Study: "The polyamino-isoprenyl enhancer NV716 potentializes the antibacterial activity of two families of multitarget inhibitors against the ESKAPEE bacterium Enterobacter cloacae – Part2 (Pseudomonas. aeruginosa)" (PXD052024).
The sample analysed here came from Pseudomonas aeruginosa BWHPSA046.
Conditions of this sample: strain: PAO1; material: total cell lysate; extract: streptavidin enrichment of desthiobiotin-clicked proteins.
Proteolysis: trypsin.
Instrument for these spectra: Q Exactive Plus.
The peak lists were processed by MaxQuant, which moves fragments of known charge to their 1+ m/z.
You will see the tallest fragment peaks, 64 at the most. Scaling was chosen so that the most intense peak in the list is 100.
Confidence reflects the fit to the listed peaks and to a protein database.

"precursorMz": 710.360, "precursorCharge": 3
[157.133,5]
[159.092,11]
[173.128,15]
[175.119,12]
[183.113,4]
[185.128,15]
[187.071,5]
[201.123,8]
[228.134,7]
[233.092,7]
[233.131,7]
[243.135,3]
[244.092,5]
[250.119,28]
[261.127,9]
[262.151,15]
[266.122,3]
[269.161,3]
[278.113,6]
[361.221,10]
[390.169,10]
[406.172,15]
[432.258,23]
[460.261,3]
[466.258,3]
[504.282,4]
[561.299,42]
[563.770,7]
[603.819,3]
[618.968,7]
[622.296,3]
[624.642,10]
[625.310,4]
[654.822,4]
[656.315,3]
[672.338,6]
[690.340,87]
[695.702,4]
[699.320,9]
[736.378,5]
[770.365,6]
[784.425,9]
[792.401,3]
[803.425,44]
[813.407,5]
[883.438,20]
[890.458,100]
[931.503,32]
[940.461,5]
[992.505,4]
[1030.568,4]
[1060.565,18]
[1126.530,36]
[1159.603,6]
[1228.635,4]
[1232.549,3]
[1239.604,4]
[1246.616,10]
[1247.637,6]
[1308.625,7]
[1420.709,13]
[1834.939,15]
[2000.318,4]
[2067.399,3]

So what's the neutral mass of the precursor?
Applying (m/z − 1.00728) × 3 yields 2128.058 Da.

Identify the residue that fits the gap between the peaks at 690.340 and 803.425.
The distance between the peaks is 113.085, which fits the residue mass of leucine or isoleucine (L/I), 113.084.

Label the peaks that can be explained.
y8 (890.458), y6 (690.340), y7 (803.425), y5 (561.299), b11 (1126.530), a2 (250.119), y4 (432.258), b8 (883.438), y10 (1060.565), y18-17 (1834.939), internal-LS-28 (173.128), b3 (406.172), internal-AL (185.128), y2 (262.151), y1 (175.119), y12 (1246.616), y3 (361.221), b6 (699.320), internal-LS (201.123), b11(2+) (563.770), b13-18 (1308.625), internal-QV (228.134), b2 (278.113), b7 (770.365), y6-18 (672.338), internal-GEG (244.092), internal-GE (187.071), internal-AL-28 (157.133), b9 (940.461), b12 (1239.604), internal-LS-18 (183.113), b13-18(2+) (654.822), internal-GHA (266.122), internal-LE (243.135)

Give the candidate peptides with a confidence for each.
NYQVGHALGEGLSLEEAVSR, probability 99%

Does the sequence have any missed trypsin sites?
None present.

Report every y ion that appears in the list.
y1, y2, y3, y4, y5, y6, y7, y8, y10 and y12.

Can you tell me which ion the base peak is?
The ion y8 gives the peak at m/z 890.458; it corresponds to the last 8 residues (SLEEAVSR), charge 1+.

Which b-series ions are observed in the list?
b2, b3, b6, b7, b8, b9, b11 and b12.